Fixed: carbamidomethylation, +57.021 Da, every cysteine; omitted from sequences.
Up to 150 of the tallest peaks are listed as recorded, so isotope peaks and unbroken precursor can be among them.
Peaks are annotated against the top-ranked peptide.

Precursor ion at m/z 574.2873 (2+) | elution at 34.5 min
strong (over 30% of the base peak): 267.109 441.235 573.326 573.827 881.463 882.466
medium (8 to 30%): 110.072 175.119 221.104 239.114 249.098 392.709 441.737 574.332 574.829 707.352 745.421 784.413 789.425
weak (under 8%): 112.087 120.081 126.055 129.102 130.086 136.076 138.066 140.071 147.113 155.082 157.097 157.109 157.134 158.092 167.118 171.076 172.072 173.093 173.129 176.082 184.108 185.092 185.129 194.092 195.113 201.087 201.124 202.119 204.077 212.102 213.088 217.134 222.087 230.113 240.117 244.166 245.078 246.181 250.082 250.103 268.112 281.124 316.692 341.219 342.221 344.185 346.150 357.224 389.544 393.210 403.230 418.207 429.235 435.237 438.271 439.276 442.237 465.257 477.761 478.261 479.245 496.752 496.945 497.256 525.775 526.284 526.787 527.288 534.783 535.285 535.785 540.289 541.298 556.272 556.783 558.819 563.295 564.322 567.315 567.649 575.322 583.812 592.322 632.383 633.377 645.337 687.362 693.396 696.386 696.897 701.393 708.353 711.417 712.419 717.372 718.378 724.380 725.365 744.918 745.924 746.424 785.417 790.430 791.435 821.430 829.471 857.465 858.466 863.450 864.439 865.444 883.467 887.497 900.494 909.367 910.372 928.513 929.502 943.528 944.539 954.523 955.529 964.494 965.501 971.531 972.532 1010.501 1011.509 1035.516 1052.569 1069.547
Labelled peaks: 110.072 [imm(H)], 112.087 [imm(R-NH3)], 120.081 [imm(F)], 157.109 [y1-H2O], 158.092 [y1-NH3], 167.118 [internal PP-CO], 175.119 [y1], 195.113 [internal PP], 239.114 [a2], 240.117 [a2 M+1], 249.098 [b2-H2O], 250.103 [b2-H2O M+1], 267.109 [b2], 268.112 [b2 M+1], 344.185 [y5^2], 346.150 [b3-H2O], 392.709 [y6^2], 393.210 [y6^2 M+1], 403.230 [y3], 441.235 [y7^2], 441.737 [y7^2 M+1], 442.237 [y7^2 M+2], 496.752 [y8-H2O^2], 497.256 [y8-H2O^2 M+1], 540.289 [y4], 541.298 [y4 M+1], 592.322 [internal PPFHL], 687.362 [y5], 707.352 [internal PPFHLD], 708.353 [internal PPFHLD M+1], 784.413 [y6], 785.417 [y6 M+1], 863.450 [y7-H2O], 864.439 [y7-NH3], 865.444 [y7-NH3 M+1], 881.463 [y7], 882.466 [y7 M+1], 883.467 [y7 M+2], 1010.501 [y8], 1011.509 [y8 M+1]
Shortlist:
#1 HEPPFHLDR [confident, 99%]
Modifications: none | Elemental formula: C52H74N16O14 | Calculated mass: 1146.5570 Da | Precursor error: +2.6 ppm | Protein match: Epithelial sodium channel subunit delta (SCNN1D, P51172) | Residues: 345-353 | Measured neutral mass: 1146.560 Da | Order not shown by the fragments: L7-D8

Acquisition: The material is from Homo sapiens. Digestion was done with trypsin. Acquired with HCD fragmentation.